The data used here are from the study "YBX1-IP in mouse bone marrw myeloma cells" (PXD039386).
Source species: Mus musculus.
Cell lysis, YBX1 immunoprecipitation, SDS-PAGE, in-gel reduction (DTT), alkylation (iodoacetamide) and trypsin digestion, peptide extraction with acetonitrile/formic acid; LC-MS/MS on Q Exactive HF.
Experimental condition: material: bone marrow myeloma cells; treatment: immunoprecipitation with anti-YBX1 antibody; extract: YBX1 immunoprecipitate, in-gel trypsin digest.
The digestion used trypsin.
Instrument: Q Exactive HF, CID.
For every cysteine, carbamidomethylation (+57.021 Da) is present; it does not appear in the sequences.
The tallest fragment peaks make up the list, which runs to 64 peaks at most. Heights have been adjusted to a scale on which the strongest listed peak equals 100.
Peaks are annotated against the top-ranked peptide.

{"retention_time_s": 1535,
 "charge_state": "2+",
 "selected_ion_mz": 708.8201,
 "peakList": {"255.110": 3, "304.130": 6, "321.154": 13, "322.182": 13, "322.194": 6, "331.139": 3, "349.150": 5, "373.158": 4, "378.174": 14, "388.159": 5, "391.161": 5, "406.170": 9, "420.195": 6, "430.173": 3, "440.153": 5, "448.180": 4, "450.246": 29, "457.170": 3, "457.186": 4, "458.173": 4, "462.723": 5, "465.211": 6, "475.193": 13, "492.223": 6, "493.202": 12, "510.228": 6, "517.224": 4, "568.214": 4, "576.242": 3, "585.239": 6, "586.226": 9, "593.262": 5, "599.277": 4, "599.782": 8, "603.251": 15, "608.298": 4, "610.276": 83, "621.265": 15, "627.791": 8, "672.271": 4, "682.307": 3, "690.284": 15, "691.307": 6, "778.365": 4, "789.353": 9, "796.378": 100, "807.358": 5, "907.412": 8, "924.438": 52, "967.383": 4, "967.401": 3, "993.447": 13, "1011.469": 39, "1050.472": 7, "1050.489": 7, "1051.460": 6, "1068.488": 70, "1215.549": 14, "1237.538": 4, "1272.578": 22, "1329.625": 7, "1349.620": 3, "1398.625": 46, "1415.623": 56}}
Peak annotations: y2 +FR at 322.182, y4 +GA at 450.246, y5 +C at 610.276, y7 +SV at 796.378, y8 +Q at 924.438, y8(2+) at 462.723, y9 +S at 1011.469, y10 +G at 1068.488, y11 +F at 1215.549, y12 +G at 1272.578, y13 +G at 1329.625, b4 at 349.150, b5 +G at 406.170, b6 +S at 493.202, b7 +Q at 621.265, b9 +SV at 807.358, b10 +C at 967.401, y7-18 at 778.365, y8-17 at 907.412, y9-18 at 993.447, y10-18 at 1050.472, y10-17 at 1051.460, y11-18(2+) at 599.277, y12-18(2+) at 627.791, b4-18 at 331.139, b5-18 at 388.159, b6-18 at 475.193, b7-18 at 603.251, b8-18 at 690.284, b9-18 at 789.353, a4 at 321.154, a5 at 378.174, a6 at 465.211
Peptide candidates:
#1 SGGFGSQSVCGAFR (firm)
Mods: only the fixed ones; Elemental formula: C59H89N19O20S; Calculated mass: 1415.6252 Da; Mass error: +0.3 ppm; Share of listed intensity explained: 72%; Backbone bonds with an ion: 10 of 13